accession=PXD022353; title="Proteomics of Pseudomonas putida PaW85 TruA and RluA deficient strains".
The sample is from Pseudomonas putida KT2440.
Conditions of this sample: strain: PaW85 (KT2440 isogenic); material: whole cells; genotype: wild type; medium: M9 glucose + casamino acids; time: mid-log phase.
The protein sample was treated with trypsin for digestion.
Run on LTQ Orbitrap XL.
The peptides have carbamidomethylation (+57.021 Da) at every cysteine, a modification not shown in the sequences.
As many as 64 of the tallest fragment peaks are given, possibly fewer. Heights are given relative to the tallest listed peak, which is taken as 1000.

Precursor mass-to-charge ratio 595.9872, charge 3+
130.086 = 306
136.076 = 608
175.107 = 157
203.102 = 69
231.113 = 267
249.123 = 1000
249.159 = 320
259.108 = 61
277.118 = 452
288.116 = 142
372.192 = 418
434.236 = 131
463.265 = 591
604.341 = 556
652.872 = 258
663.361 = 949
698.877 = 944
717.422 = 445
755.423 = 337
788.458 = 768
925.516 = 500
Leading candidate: EFLASEALHALGIATSR
Assignment confidence: 0.99
Mass error: -1.3 ppm | Intensity explained: 79% | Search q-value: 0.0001 | Protein match: Protein nucleotidyltransferase YdiU (ydiU, Q88CW2) | Protein positions: 136-152 | Protein's organism: Pseudomonas putida | Precursor neutral mass: 1784.940 Da | Order not shown by the fragments: E1-F2, S5-L8, G12-I13, A14-R17
Peak identities: [(249.123, "a2"), (663.361, "y13^2+"), (698.877, "y14^2+"), (788.458, "y8"), (463.265, "y9^2+"), (604.341, "y6"), (925.516, "y9"), (277.118, "b2"), (717.422, "y7"), (372.192, "b3-H2O"), (755.423, "y15^2+"), (288.116, "int ASE"), (434.236, "y4"), (259.108, "b2-H2O")]